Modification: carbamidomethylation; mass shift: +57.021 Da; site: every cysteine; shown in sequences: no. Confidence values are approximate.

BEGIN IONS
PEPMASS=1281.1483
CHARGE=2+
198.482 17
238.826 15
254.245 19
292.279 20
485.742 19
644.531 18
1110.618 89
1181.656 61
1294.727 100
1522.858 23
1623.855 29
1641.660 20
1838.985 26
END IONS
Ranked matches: {"EAYDMLTNTEVLAPVYYILGGTK": 0.60, "something else": 0.40}
Fragment assignments:
ion	m/z
y10	1110.62
y11	1181.66
y12	1294.73
y14	1522.86
y17	1838.99

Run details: Species of origin: Nematostella vectensis. Peptides were generated by digestion with trypsin. Measurements were performed with Q Exactive as the instrument. Charge deconvolution was applied to those fragments whose charge was readable.